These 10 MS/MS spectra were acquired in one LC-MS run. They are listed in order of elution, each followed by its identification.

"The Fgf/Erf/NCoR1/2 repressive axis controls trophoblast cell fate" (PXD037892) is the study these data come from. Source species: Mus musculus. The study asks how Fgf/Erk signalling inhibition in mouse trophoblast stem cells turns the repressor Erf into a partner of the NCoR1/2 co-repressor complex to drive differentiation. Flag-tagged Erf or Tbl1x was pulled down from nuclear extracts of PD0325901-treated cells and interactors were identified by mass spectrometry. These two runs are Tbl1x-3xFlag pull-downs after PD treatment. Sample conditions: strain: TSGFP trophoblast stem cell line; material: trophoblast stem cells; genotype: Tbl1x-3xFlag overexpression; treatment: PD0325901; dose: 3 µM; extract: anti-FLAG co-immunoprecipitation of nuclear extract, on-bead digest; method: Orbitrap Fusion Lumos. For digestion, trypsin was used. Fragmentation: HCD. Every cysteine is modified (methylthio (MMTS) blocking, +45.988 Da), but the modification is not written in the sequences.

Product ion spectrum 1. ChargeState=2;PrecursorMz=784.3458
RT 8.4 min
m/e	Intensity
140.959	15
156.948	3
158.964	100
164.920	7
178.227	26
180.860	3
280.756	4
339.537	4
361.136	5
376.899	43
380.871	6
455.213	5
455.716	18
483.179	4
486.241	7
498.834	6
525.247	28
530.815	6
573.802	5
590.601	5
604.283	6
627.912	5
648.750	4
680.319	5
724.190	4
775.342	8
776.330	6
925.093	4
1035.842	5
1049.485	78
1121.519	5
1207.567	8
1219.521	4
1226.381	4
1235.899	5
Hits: {"SSADSAPSNAGHHSSR": 0.90}
Precursor error: -0.0 ppm
Explained intensity: 33%
Species: Mus musculus
Ions assigned:
m/z 361.136: b(4)
m/z 486.241: y(4)
m/z 525.247: y(10)(2+)
m/z 604.283: y(12)(2+)
m/z 680.319: y(6)
m/z 775.342: precursor-H2O(2+)
m/z 1049.485: y(10)
m/z 1207.567: y(12)
m/z 1219.521: b(13)

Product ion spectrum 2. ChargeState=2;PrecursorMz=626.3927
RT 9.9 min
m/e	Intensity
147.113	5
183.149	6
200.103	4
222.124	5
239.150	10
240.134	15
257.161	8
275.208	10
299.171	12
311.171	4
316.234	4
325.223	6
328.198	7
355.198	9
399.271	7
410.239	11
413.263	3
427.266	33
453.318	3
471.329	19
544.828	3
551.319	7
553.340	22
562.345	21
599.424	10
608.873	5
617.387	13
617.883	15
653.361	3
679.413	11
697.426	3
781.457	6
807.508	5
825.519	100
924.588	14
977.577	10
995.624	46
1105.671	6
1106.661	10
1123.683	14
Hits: {"KQAVPEKPVKK": 0.99}
Precursor error: -0.2 ppm
Explained intensity: 95%
Species: Mus musculus
Ions assigned:
m/z 147.113: y(1)
m/z 200.103: internal-QA
m/z 239.150: b(2)-H2O
m/z 240.134: b(2)-NH3
m/z 257.161: b(2)
m/z 275.208: y(2)
m/z 299.171: internal-QAV
m/z 311.171: b(3)-NH3
m/z 325.223: internal-KPV
m/z 328.198: b(3)
m/z 355.198: internal-PEK
m/z 399.271: a(4)
m/z 410.239: b(4)-NH3
m/z 413.263: y(7)(2+)
m/z 427.266: b(4)
m/z 453.318: y(4)-H2O
m/z 471.329: y(4)
m/z 544.828: b(10)-NH3(2+)
m/z 551.319: internal-PEKPV
m/z 553.340: b(10)(2+)
m/z 562.345: y(10)(2+)
m/z 599.424: y(5)
m/z 617.387: precursor-H2O(2+)
m/z 617.883: precursor-NH3(2+)
m/z 653.361: b(6)
m/z 679.413: internal-PEKPVK
m/z 781.457: b(7)
m/z 807.508: y(7)-H2O
m/z 825.519: y(7)
m/z 924.588: y(8)
m/z 977.577: b(9)
m/z 995.624: y(9)
m/z 1105.671: b(10)
m/z 1106.661: y(10)-NH3
m/z 1123.683: y(10)

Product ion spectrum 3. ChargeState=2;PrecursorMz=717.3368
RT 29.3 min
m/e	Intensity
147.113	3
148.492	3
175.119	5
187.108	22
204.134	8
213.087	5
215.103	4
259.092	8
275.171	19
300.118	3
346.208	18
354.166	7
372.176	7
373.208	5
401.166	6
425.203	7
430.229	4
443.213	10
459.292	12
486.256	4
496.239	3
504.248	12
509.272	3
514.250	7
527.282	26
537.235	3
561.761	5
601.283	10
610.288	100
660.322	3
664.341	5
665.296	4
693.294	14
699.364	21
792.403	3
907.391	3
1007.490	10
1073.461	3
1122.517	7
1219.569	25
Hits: {"DVPDSQQHPGPEK": 0.99}
Precursor error: +0.5 ppm
Explained intensity: 63%
Species: Mus musculus
Ions assigned:
m/z 147.113: y(1)
m/z 187.108: a(2)
m/z 213.087: internal-PD
m/z 215.103: b(2)
m/z 300.118: internal-PDS
m/z 373.208: y(3)
m/z 430.229: y(4)
m/z 504.248: y(9)(2+)
m/z 509.272: y(5)-H2O
m/z 527.282: y(5)
m/z 561.761: y(10)(2+)
m/z 601.283: y(11)-H2O(2+)
m/z 610.288: y(11)(2+)
m/z 664.341: y(6)
m/z 693.294: internal-PDSQQH
m/z 792.403: y(7)
m/z 907.391: b(8)
m/z 1007.490: y(9)
m/z 1122.517: y(10)
m/z 1219.569: y(11)

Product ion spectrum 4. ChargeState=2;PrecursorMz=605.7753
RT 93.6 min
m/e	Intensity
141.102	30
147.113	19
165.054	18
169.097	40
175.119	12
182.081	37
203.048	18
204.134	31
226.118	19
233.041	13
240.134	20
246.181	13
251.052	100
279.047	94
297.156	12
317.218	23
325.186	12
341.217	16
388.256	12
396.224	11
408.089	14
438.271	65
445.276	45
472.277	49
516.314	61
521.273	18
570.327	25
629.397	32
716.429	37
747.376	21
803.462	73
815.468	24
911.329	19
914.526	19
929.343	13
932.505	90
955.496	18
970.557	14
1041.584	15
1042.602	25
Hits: {"CEESSLAGALGK": 0.99}
Precursor error: -0.8 ppm
Explained intensity: 51%
Species: Mus musculus
Ions assigned:
m/z 147.113: y(1)
m/z 204.134: y(2)
m/z 251.052: a(2)
m/z 279.047: b(2)
m/z 317.218: y(3)
m/z 388.256: y(4)
m/z 408.089: b(3)
m/z 445.276: y(5)
m/z 516.314: y(6)
m/z 629.397: y(7)
m/z 716.429: y(8)
m/z 803.462: y(9)
m/z 932.505: y(10)

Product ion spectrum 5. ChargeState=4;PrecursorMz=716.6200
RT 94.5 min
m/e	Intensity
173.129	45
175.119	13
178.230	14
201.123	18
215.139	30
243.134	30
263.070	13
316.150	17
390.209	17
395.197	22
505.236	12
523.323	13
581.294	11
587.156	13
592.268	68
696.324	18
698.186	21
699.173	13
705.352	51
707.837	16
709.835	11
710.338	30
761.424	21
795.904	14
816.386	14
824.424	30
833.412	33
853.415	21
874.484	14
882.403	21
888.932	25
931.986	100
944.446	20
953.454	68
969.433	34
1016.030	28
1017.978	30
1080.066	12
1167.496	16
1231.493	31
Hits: {"KSPPLPPTTPGPHLTPEDPAQLSDSQR": 0.90}
Precursor error: -0.1 ppm
Explained intensity: 39%
Species: Mus musculus
Ions assigned:
m/z 175.119: y(1)
m/z 316.150: internal-LSD
m/z 390.209: y(3)
m/z 505.236: y(4)
m/z 523.323: b(5)
m/z 592.268: y(5)
m/z 705.352: y(6)
m/z 761.424: b(15)(2+)
m/z 816.386: y(7)-NH3
m/z 833.412: y(7)
m/z 931.986: b(18)(2+)
m/z 1016.030: b(20)(2+)
m/z 1080.066: b(21)(2+)

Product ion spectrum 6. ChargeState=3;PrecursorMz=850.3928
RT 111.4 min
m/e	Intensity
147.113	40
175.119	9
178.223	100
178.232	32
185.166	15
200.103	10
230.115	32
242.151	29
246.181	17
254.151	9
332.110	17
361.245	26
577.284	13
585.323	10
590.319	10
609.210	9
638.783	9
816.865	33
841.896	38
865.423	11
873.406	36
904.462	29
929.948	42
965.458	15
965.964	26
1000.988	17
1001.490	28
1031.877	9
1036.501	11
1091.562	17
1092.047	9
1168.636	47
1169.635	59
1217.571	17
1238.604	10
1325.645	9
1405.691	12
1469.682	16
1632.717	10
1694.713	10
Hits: {"CSLQAAAILDANDSHQTDTSSQVK": 0.90}
Precursor error: +1.3 ppm
Explained intensity: 36%
Species: Mus musculus
Ions assigned:
m/z 147.113: y(1)
m/z 246.181: y(2)
m/z 332.110: b(3)-H2O
m/z 816.865: y(15)(2+)
m/z 865.423: y(8)
m/z 873.406: y(16)(2+)
m/z 929.948: y(17)(2+)
m/z 965.458: y(18)(2+)
m/z 965.964: y(18)(2+) iso1
m/z 1000.988: y(19)(2+)
m/z 1001.490: y(19)(2+) iso1
m/z 1036.501: y(20)(2+)
m/z 1217.571: b(12)
m/z 1632.717: y(15)

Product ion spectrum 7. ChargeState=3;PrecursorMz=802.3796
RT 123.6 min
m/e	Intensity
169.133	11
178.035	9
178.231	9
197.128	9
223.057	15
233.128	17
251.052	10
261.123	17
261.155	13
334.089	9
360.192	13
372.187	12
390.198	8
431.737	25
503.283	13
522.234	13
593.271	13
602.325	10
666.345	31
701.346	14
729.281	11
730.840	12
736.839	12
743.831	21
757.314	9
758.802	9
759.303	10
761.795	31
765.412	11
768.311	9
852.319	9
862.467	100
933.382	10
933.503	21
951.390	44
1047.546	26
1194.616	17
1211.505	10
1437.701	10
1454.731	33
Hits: {"CTTEENKVPYFNAPVYLENK": 0.99}
Precursor error: +3.8 ppm
Explained intensity: 76%
Species: Mus musculus
Ions assigned:
m/z 169.133: internal-VP-CO
m/z 197.128: internal-VP
m/z 223.057: a(2)
m/z 233.128: internal-PY-CO
m/z 251.052: b(2)
m/z 261.123: internal-PY
m/z 261.155: y(2)
m/z 334.089: b(3)-H2O
m/z 360.192: internal-VPY
m/z 372.187: y(3)-H2O
m/z 390.198: y(3)
m/z 431.737: y(7)(2+)
m/z 503.283: y(4)
m/z 522.234: internal-PYFN
m/z 593.271: internal-PYFNA
m/z 666.345: y(5)
m/z 765.412: y(6)
m/z 852.319: b(7)
m/z 862.467: y(7)
m/z 933.382: b(8)-H2O
m/z 933.503: y(8)
m/z 951.390: b(8)
m/z 1047.546: y(9)
m/z 1194.616: y(10)
m/z 1211.505: b(10)
m/z 1437.701: y(12)-NH3
m/z 1454.731: y(12)

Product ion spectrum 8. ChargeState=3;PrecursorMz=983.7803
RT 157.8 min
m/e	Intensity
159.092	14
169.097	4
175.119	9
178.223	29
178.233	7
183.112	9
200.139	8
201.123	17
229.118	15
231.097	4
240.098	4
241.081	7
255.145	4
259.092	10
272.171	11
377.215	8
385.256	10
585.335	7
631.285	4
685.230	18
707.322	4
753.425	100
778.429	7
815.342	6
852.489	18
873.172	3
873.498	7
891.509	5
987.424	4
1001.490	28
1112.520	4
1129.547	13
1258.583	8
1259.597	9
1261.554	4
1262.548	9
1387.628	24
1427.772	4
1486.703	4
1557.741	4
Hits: {"GTTEEDTVTAGQAMAVEEQCVPAAELPR": 0.90}
Precursor error: -0.4 ppm
Explained intensity: 73%
Species: Mus musculus
Ions assigned:
m/z 169.097: internal-PA
m/z 175.119: y(1)
m/z 183.112: internal-TV-H2O
m/z 201.123: internal-TV
m/z 229.118: internal-VE
m/z 231.097: internal-TE
m/z 241.081: internal-EE-H2O
m/z 255.145: y(2)-NH3
m/z 259.092: internal-EE
m/z 272.171: y(2)
m/z 377.215: y(7)(2+)
m/z 385.256: y(3)
m/z 585.335: y(5)
m/z 753.425: y(7)
m/z 815.342: b(8)-H2O
m/z 852.489: y(8)
m/z 987.424: b(10)-H2O
m/z 1001.490: y(9)
m/z 1112.520: y(10)-NH3
m/z 1129.547: y(10)
m/z 1258.583: y(11)
m/z 1259.597: y(11) iso1
m/z 1261.554: b(13)
m/z 1387.628: y(12)
m/z 1486.703: y(13)
m/z 1557.741: y(14)

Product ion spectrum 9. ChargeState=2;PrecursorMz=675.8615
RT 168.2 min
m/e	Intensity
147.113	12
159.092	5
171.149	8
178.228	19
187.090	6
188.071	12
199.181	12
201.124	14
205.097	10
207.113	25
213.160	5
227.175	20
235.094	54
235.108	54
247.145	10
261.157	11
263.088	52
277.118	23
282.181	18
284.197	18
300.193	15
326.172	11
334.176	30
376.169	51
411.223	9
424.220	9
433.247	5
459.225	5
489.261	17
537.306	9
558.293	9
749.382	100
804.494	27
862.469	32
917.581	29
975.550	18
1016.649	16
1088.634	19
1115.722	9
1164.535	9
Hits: {"CILLIPDIYNK": 0.99}
Precursor error: -0.2 ppm
Explained intensity: 52%
Species: Mus musculus
Ions assigned:
m/z 147.113: y(1)
m/z 199.181: internal-IL-CO
m/z 227.175: internal-IL
m/z 235.094: a(2)
m/z 261.157: y(2)
m/z 263.088: b(2)
m/z 326.172: internal-IPD
m/z 376.169: b(3)
m/z 424.220: y(3)
m/z 489.261: b(4)
m/z 537.306: y(4)
m/z 749.382: y(6)
m/z 862.469: y(7)
m/z 975.550: y(8)
m/z 1088.634: y(9)
Further peaks fit a co-eluting peptide: AYVVLGQFLVLK [z=2] - b(2) 235.108, b(3) 334.176, b(4) 433.247, y(7) 804.494, y(8) 917.581, y(9) 1016.649, y(10) 1115.722

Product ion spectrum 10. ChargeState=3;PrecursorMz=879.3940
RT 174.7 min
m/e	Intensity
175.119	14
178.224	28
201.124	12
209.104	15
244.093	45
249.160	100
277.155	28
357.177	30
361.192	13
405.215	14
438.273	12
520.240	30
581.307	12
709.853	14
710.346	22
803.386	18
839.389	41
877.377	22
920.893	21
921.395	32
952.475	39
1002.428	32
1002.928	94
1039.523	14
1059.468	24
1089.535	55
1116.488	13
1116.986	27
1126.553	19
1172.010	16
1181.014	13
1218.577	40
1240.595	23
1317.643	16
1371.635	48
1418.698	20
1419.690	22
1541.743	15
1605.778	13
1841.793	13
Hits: {"YIQDIYSCGETVEHLEESTAFR": 0.99}
Precursor error: +1.2 ppm
Explained intensity: 66%
Species: Mus musculus
Ions assigned:
m/z 175.119: y(1)
m/z 201.124: internal-TV
m/z 244.093: internal-QD
m/z 249.160: a(2)
m/z 277.155: b(2)
m/z 357.177: internal-IQD
m/z 405.215: b(3)
m/z 520.240: b(4)
m/z 581.307: y(5)
m/z 709.853: y(12)(2+)
m/z 710.346: y(6)
m/z 839.389: y(7)
m/z 877.377: y(15)(2+)
m/z 920.893: y(16)(2+)
m/z 921.395: y(16)(2+) iso1
m/z 952.475: y(8)
m/z 1002.428: y(17)(2+)
m/z 1089.535: y(9)
m/z 1116.488: y(19)(2+)
m/z 1116.986: y(19)(2+) iso1
m/z 1172.010: y(20)-NH3(2+)
m/z 1218.577: y(10)
m/z 1317.643: y(11)
m/z 1418.698: y(12)
m/z 1419.690: y(12) iso1